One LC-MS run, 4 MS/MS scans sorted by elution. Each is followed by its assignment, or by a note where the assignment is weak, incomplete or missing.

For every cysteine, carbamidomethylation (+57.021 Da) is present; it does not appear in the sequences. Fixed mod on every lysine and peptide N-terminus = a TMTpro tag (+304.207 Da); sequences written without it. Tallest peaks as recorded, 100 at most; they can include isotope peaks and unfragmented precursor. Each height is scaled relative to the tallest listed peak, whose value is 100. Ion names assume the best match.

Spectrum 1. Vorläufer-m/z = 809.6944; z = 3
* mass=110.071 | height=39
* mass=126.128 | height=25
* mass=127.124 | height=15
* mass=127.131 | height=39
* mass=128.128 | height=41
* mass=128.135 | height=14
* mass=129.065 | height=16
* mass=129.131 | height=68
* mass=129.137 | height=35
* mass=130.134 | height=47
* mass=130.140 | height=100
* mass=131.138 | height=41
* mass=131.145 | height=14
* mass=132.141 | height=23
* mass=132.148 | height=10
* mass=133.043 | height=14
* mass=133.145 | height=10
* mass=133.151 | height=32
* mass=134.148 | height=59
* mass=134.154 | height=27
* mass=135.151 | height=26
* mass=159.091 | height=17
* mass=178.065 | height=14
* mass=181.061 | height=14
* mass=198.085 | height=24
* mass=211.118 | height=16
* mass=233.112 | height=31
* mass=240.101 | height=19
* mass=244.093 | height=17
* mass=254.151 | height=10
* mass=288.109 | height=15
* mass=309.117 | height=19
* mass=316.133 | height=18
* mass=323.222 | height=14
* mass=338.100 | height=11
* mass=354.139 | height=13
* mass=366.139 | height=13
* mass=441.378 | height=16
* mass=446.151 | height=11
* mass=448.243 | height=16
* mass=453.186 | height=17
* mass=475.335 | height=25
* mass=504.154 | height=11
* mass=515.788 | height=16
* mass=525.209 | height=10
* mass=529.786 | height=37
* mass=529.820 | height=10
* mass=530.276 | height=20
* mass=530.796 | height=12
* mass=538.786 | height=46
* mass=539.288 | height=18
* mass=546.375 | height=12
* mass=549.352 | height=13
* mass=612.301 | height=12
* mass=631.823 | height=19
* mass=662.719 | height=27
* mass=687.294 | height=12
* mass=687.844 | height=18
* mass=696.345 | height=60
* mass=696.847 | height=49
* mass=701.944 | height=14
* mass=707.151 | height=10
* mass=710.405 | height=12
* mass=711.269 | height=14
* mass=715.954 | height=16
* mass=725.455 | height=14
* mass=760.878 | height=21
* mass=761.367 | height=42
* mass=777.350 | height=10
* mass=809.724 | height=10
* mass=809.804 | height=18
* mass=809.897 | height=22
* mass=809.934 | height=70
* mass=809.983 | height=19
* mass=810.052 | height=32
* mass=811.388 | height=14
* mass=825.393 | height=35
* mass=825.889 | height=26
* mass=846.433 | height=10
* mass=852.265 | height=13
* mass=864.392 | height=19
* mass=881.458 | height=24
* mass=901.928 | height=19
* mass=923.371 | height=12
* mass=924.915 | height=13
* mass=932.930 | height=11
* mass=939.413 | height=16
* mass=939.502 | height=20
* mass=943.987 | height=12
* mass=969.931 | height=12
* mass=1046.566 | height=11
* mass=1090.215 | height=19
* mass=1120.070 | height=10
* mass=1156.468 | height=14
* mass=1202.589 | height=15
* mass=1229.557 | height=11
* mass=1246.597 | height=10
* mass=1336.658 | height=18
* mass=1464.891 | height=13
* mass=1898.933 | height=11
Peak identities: y2 +DV 233.112, b3 +EYL 710.405, b5 +QT 939.502, b6^2+ +H 538.786, b7^2+ +W 631.823, b8^2+ +E 696.345, b9^2+ +E 760.878, b10^2+ +E 825.393, b12^2+ +EC 969.931, b6-H2O^2+ 529.786, b6-NH3^2+ 530.276, b8-NH3^2+ 687.844, int HWE 453.186, immonium H 110.071, immonium C(cam) 133.043, immonium W 159.091, tag reporter 126.128, tag reporter 127.124, tag reporter 127.131, tag reporter 128.128, tag reporter 128.135, tag reporter 129.131, tag reporter 129.137, tag reporter 130.134, tag reporter 130.140, tag reporter 131.138, tag reporter 131.145, tag reporter 132.141, tag reporter 132.148, tag reporter 133.145, tag reporter 133.151, tag reporter 134.148, tag reporter 134.154, tag reporter 135.151, b6^2+ M+1 539.288, b8^2+ M+1 696.847, b10^2+ M+1 825.889
ID: EYLQTHWEEEECQQDV (secure, 99%)

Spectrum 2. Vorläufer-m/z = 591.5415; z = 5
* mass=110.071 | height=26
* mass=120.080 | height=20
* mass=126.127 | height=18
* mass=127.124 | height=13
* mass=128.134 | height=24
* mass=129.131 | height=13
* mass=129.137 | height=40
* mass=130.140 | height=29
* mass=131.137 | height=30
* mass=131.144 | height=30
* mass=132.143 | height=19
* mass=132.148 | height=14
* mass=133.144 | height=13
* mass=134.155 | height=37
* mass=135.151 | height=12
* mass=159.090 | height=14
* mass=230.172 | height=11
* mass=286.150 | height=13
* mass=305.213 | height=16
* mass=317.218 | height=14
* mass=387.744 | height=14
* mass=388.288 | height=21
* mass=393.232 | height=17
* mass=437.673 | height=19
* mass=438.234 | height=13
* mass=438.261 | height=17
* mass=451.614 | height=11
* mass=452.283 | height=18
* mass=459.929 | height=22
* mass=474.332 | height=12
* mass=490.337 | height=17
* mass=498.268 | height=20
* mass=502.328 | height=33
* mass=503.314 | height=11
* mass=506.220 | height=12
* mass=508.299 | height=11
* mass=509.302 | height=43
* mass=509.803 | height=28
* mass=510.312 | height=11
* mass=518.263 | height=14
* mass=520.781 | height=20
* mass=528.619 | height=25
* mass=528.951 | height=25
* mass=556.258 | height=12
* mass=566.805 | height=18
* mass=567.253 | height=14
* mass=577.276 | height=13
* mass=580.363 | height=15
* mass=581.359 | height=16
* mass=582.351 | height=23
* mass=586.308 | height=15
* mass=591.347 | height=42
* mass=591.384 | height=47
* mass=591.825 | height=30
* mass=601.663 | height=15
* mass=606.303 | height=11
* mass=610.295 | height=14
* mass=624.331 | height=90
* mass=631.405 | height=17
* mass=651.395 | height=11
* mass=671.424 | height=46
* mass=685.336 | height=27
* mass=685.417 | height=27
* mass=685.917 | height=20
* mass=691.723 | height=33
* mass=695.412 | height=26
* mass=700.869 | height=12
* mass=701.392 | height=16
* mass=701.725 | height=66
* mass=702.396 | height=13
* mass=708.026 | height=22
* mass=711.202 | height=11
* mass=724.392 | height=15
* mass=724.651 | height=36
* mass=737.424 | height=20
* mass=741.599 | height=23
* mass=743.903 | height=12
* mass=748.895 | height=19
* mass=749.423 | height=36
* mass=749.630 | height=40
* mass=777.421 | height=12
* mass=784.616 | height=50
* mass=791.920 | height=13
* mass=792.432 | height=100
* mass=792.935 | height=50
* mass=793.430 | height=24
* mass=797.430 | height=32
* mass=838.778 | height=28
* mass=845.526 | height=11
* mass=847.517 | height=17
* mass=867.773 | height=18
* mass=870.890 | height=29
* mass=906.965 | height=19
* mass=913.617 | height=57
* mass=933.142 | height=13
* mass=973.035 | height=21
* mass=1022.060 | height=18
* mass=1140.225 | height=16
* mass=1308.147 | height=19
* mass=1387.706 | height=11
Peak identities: y10^2+ 743.903, y11^2+ +P 792.432, y11^3+ 528.619, y13^3+ +SK 701.725, b1 +F 452.283, b2 +G 509.302, b3 +D 624.331, b4 +L 737.424, b7^2+ +ISK 685.417, y4-NH3^2+ 387.744, int PPAWD 567.253, immonium F 120.080, immonium W 159.090, whole tag 305.213, tag reporter 126.127, tag reporter 127.124, tag reporter 128.134, tag reporter 129.131, tag reporter 129.137, tag reporter 130.140, tag reporter 131.137, tag reporter 131.144, tag reporter 132.143, tag reporter 132.148, tag reporter 133.144, tag reporter 134.155, tag reporter 135.151, y11^3+ M+1 528.951, b7^2+ M+1 685.917, y11^2+ M+1 792.935, y11^2+ M+2 793.430
ID: FGDLISKPPAWDPEKPSR as its M+1 isotope (uncertain, 60%)

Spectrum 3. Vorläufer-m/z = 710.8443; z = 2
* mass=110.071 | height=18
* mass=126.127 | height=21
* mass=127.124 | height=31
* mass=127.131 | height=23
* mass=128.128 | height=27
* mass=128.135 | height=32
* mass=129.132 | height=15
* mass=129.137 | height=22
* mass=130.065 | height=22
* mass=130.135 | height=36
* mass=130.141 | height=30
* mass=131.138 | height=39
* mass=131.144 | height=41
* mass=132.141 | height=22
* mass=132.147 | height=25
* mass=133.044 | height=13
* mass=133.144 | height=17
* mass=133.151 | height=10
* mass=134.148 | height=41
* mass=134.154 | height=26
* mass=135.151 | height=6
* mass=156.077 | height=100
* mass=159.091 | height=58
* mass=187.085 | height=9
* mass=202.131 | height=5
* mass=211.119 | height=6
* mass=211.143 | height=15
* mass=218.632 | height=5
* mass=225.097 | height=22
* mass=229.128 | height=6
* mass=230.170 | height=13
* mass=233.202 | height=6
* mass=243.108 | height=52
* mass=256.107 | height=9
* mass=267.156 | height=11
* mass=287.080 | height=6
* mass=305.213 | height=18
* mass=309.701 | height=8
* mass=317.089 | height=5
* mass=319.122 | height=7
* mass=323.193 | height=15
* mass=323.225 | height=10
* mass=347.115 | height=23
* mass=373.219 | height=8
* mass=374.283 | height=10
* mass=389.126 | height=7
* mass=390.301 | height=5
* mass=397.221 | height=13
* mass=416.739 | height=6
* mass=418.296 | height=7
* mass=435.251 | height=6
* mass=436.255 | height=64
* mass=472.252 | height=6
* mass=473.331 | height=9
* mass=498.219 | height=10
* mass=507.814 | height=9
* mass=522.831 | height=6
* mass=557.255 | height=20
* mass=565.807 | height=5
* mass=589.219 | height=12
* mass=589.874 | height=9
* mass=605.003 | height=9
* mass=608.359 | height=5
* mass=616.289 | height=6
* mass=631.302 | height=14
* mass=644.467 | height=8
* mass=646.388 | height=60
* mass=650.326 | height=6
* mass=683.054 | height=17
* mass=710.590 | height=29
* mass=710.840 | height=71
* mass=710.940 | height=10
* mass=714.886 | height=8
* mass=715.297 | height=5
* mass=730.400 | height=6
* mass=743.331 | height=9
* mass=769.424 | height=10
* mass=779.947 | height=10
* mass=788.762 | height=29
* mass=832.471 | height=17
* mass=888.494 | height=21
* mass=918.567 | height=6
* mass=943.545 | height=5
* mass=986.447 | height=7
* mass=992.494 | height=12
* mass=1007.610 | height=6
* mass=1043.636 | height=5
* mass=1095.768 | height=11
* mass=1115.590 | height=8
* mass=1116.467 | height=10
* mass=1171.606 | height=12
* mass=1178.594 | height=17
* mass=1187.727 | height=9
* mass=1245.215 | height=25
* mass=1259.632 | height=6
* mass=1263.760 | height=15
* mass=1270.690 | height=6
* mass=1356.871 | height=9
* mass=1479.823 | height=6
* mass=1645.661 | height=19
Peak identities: y1 +H 156.077, y2 +S 243.108, y4 +CW 589.219, b1 +M 436.255, b3 +PL 646.388, b4 +W 832.471, b5 +C 992.494, y2-H2O 225.097, prec^2+ 710.840, int PLW 397.221, int PLWC 557.255, int PLWCW 743.331, immonium H 110.071, immonium C(cam) 133.044, immonium W 159.091, whole tag 305.213, tag reporter 126.127, tag reporter 127.124, tag reporter 127.131, tag reporter 128.128, tag reporter 128.135, tag reporter 129.132, tag reporter 129.137, tag reporter 130.135, tag reporter 130.141, tag reporter 131.138, tag reporter 131.144, tag reporter 132.141, tag reporter 132.147, tag reporter 133.144, tag reporter 133.151, tag reporter 134.148, tag reporter 134.154, tag reporter 135.151
ID: MPLWCWSH (secure, 98%)

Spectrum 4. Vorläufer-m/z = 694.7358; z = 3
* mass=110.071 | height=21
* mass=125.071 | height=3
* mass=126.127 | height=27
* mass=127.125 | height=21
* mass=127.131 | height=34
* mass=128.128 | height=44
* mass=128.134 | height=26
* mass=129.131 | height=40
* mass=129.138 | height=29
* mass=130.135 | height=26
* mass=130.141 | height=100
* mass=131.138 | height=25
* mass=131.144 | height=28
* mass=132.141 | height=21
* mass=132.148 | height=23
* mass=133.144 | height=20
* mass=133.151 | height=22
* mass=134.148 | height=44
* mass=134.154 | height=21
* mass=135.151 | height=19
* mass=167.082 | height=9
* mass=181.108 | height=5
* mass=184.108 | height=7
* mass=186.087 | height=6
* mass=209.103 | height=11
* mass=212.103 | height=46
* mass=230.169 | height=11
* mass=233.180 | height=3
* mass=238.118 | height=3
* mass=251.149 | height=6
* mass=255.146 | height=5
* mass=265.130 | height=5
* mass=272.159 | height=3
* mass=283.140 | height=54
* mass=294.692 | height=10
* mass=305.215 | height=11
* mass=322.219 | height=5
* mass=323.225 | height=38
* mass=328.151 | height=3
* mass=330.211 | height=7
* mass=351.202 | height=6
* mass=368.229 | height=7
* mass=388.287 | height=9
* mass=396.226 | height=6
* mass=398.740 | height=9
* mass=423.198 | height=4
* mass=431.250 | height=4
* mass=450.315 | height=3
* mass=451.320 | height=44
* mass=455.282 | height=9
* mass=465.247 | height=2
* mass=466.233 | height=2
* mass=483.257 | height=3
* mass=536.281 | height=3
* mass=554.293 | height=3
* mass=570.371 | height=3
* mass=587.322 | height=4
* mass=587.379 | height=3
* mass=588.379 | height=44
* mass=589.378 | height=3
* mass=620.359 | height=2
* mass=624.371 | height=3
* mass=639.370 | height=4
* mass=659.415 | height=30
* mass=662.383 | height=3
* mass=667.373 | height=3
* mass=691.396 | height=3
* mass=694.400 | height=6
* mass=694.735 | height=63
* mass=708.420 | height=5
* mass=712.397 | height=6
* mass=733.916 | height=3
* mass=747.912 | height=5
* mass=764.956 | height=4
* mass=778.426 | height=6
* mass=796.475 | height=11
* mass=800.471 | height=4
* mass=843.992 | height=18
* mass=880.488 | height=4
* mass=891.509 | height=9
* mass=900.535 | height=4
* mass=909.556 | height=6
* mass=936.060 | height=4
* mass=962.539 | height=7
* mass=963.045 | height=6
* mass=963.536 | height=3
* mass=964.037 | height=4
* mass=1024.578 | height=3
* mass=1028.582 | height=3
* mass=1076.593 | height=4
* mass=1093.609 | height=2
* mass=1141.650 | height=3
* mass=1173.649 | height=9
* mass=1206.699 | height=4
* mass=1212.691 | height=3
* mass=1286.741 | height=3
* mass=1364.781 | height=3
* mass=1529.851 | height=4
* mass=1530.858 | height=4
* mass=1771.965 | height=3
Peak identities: y1 +K 451.320, y2 +H 588.379, y2^2+ 294.692, y3 +A 659.415, y3^2+ 330.211, y4 +H 796.475, y4^2+ 398.740, y5 +L 909.556, y5^2+ 455.282, y6 +D 1024.578, b9 1173.649, b11^2+ +LH 712.397, b12^2+ +A 747.912, y2-H2O 570.371, y7-H2O 1093.609, y8-H2O 1206.699, y9-H2O^2+ 639.370, prec^3+ 694.735, int ALS 272.159, immonium H 110.071, whole tag 305.215, tag reporter 126.127, tag reporter 127.125, tag reporter 127.131, tag reporter 128.128, tag reporter 128.134, tag reporter 129.131, tag reporter 129.138, tag reporter 130.135, tag reporter 130.141, tag reporter 131.138, tag reporter 131.144, tag reporter 132.141, tag reporter 132.148, tag reporter 133.144, tag reporter 133.151, tag reporter 134.148, tag reporter 134.154, tag reporter 135.151, y2 M+1 589.378
ID: PNALSALSDLHAHK (probable, 85%)

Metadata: The biological material was derived from Homo sapiens. Sample details: run type: fraction series; material: spinal cord tissue; extract: high-pH reversed-phase peptide fraction; fraction: 28. Proteins were cut into peptides with trypsin. Mass spectrometer: Orbitrap Astral. Fragmentation method: HCD.